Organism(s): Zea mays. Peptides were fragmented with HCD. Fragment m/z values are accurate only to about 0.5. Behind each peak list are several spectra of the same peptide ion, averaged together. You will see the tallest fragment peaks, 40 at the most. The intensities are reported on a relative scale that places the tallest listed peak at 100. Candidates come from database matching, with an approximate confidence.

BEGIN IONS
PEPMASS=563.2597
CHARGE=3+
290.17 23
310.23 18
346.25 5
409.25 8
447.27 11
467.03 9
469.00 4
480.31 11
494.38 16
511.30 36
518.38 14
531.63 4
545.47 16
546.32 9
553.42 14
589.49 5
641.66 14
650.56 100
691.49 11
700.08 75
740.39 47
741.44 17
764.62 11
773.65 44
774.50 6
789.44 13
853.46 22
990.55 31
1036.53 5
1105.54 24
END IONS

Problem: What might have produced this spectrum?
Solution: AAFVGHDHINDFC[Carbamidomethyl]GK (confidence 0.99)

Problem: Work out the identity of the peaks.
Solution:
mz,ion
511.30,y4
740.39,y6
853.46,y7
990.55,y8
1105.54,y9
553.42,y9 2+
650.56,y11 2+
700.08,y12 2+
467.03,y12 3+
773.65,y13 2+
290.17,b3
531.63,b10 2+
589.49,b11 2+
346.25,y3-H2O
764.62,y13-H2O 2+
741.44,y6 M+1

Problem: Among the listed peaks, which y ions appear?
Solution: y4, y6, y7, y8, y9, y11, y12 and y13.

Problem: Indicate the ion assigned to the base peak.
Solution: mz=650.56; ion=y11 2+; description=the last 11 residues (GHDHINDFCGK), charge 2+